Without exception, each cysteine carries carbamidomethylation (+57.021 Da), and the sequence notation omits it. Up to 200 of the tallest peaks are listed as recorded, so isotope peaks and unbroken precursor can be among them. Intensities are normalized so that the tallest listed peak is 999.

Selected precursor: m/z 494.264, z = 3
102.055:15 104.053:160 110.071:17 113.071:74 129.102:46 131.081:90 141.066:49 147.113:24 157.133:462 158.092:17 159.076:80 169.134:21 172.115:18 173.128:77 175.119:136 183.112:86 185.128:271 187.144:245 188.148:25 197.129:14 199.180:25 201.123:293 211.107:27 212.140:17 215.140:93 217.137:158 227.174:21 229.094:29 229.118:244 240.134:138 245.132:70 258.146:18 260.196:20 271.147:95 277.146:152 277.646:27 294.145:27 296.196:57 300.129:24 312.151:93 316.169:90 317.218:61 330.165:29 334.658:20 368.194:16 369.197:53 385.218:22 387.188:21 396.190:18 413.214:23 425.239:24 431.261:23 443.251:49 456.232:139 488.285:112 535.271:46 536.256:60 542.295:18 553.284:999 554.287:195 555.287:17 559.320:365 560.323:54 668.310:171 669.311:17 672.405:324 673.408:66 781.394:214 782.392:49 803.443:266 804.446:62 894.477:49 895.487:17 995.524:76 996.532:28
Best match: GTVEVTILDPSGHR
Reliability: 99%
Modifications: none; Chemical formula: C63H105N19O22; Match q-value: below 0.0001; From protein: Uncharacterized protein (DPMN_118122, A0A9D4JN80); Taxon: Dreissena polymorpha; Measured neutral mass: 1479.770 Da
Peak identities: 175.119 = y1, 369.197 = y3, 456.232 = y4, 553.284 = y5, 277.146 = y5^2+, 668.310 = y6, 334.658 = y6^2+, 781.394 = y7, 894.477 = y8, 995.524 = y9, 159.076 = b2, 258.146 = b3, 387.188 = b4, 158.092 = y1-NH3, 535.271 = y5-H2O, 536.256 = y5-NH3, 141.066 = b2-H2O, 240.134 = b3-H2O, 131.081 = a2, 330.165 = int TVE, 443.251 = int EVTI, 102.055 = E immonium, 110.071 = H immonium, 277.646 = y5^2+ M+1, 554.287 = y5 M+1, 555.287 = y5 M+2, 669.311 = y6 M+1, 782.392 = y7 M+1, 895.487 = y8 M+1, 996.532 = y9 M+1

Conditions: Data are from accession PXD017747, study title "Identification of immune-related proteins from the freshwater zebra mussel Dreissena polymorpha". Sample source (organism): Dreissena polymorpha. enzyme=trypsin. Acquired on Q Exactive HF.